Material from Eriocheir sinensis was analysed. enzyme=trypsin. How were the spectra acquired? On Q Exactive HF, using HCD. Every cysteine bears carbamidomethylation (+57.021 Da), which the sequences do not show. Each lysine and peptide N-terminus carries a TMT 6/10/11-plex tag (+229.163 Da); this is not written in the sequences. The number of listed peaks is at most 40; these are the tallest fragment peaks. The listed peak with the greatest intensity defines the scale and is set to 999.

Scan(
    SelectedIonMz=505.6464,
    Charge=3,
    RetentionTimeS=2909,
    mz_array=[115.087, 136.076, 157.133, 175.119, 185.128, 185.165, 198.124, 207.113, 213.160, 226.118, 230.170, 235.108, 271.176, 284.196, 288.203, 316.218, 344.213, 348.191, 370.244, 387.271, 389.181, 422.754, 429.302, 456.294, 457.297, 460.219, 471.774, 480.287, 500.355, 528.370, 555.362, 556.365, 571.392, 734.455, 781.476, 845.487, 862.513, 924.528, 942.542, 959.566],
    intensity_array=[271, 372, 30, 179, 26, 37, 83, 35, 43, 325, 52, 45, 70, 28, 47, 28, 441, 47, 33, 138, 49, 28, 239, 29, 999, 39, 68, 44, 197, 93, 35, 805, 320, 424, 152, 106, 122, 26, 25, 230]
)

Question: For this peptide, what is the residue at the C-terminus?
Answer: Arginine (R)

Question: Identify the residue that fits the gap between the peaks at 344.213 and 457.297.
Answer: Here the gap is 113.084, a match for leucine or isoleucine (L/I) with its residue mass of 113.084.

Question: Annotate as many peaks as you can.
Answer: y(1) (175.119); y(2) (288.203); y(3) (387.271); y(4) (500.355); y(5) (571.392); y(6) (734.455); y(7) (862.513); y(8) (959.566); y(8)++ (480.287); b(1) (344.213); b(2) (457.297); b(3) (556.365); b(5) (781.476); y(2)-NH3 (271.176); y(3)-NH3 (370.244); y(7)-NH3 (845.487); y(8)-NH3 (942.542); y(8)-NH3++ (471.774); a(1) (316.218); a(2) (429.302); a(3) (528.370); int AI-CO (157.133); int AI (185.128); int LV-CO (185.165); int PQ-CO (198.124); int YA-CO (207.113); int LV (213.160); int PQ (226.118); int YA (235.108); int AIV (284.196); int YAI (348.191); int PQY (389.181); int PQYA (460.219); Y immonium (136.076); cleaved tag (230.170)

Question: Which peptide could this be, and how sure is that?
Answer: NLVPQYAIVIR 0.99

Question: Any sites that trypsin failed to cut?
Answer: Count: 0.

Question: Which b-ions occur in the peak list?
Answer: b1, b2, b3 and b5.

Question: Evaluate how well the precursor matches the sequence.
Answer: A theoretical m/z of 505.6467 puts the error at -0.6 ppm.

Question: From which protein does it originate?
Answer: Sodium/potassium-transporting ATPase subunit alpha (R4VGQ9), residues 177 to 187.